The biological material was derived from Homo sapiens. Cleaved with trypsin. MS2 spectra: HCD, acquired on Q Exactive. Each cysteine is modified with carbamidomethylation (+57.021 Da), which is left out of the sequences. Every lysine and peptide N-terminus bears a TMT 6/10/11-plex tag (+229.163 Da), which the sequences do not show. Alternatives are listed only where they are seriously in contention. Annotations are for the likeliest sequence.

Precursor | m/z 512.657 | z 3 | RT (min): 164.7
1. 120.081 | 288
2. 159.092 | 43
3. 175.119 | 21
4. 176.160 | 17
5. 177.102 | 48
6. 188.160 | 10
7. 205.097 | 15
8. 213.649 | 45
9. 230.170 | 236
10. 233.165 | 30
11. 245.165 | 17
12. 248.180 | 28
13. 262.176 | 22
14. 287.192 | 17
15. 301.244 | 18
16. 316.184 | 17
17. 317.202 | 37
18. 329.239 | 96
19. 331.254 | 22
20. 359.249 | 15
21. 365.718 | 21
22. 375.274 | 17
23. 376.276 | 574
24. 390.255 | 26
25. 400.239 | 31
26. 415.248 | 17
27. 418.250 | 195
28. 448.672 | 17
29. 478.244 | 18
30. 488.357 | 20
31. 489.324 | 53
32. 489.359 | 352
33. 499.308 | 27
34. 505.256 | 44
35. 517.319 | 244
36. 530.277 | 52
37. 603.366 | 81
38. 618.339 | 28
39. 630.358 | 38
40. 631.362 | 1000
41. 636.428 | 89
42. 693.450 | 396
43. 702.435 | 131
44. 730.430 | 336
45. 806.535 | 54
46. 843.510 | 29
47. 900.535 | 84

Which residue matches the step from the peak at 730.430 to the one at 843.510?
Difference 113.080, in line with leucine or isoleucine (L/I) (residue mass 113.084).

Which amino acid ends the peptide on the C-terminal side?
The residue is lysine (K).

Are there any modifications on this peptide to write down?
No.

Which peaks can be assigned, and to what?
* 120.081 = immonium F
* 177.102 = GF-CO internal
* 205.097 = GF internal
* 230.170 = cleaved tag
* 317.202 = b1
* 359.249 = y1-NH3
* 376.276 = y1
* 390.255 = a2
* 400.239 = b2-H2O
* 418.250 = b2
* 489.324 = a3
* 489.359 = y2
* 499.308 = b3-H2O
* 517.319 = b3
* 603.366 = a4
* 631.362 = b4
* 636.428 = y3
* 693.450 = y4
* 702.435 = a5
* 730.430 = b5
* 806.535 = y5
* 843.510 = b6
* 900.535 = b7

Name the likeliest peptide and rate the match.
1) STVNVLGFLK	almost certain, 99%

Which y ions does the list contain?
y1, y2, y3, y4 and y5.

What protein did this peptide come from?
Receptor-type tyrosine-protein phosphatase gamma (PTPRG, P23470), residues 1084 to 1093.